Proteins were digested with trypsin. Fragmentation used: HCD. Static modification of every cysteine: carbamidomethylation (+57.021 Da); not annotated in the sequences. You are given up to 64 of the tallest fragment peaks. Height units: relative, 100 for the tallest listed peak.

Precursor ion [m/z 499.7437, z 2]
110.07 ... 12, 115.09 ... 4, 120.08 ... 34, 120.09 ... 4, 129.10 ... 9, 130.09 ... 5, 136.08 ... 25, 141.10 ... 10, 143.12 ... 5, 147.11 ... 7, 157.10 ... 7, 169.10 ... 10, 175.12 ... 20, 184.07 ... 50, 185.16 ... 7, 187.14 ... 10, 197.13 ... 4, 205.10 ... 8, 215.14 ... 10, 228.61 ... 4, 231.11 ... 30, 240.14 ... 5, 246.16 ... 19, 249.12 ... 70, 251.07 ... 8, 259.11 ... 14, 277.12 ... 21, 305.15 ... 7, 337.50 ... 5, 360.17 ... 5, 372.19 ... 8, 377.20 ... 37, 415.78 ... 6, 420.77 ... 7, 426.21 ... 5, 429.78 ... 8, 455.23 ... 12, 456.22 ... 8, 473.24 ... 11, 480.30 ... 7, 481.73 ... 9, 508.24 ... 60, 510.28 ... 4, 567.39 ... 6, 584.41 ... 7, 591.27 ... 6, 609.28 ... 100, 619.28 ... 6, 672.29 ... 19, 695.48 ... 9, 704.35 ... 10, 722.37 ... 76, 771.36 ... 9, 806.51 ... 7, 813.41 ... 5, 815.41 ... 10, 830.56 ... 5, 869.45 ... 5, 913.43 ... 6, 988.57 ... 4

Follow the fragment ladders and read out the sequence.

The precursor has m/z 499.7437 and charge 2+, which gives a neutral mass of 997.473 Da.

We read the y series from the C-terminus, starting from water plus a proton (19.018):
y1 175.12: +156.10 = R
y2 246.16: +71.04 = A
y3 377.20: +131.04 = M
y4 508.24: +131.04 = M
y5 609.28: +101.04 = T
y6 722.37: +113.09 = L/I
Between the last y ion and the whole peptide (MH+): 276.11 = a gap consistent with E + F

The steps fix (276.11 Da)LTMMAR, where a mass stands for residues that they leave open. L stands for leucine or isoleucine, which have the same mass.

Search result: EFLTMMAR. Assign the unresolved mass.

276.11 Da is EF, whose residues add up to 276.111.
Calculated mass 997.473 Da; observed 997.473 Da.

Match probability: 99%
Assignments:
120.08  Imm-F
175.12  y1
187.14  internal LT-CO
197.13  internal LT-H2O
215.14  internal LT
246.16  y2
249.12  a2
259.11  b2-H2O
277.12  b2
305.15  y5^2+
360.17  y3-NH3
372.19  b3-H2O
377.20  y3
426.21  y7-H2O^2+
473.24  b4-H2O
508.24  y4
591.27  y5-H2O
609.28  y5
704.35  y6-H2O
722.37  y6